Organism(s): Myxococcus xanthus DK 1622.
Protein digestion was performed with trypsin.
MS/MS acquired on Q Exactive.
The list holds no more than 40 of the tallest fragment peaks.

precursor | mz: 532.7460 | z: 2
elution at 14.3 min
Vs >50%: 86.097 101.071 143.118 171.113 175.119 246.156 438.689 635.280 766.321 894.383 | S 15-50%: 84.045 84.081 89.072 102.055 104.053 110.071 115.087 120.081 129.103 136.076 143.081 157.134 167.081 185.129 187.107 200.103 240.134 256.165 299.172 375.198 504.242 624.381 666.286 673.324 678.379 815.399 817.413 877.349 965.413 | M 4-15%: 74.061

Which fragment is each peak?
175.119,y1
246.156,y2
375.198,y3
504.242,y4
635.280,y5
766.321,y6
894.383,y7
965.413,y8
171.113,b2
299.172,b3
877.349,y7-NH3
438.689,y7-H2O²⁺
143.118,a2
200.103,int(AQ)
84.045,imm. E-H2O
101.071,imm. Q
102.055,imm. E
104.053,imm. M

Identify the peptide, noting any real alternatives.
VAQMMEEAR 0.99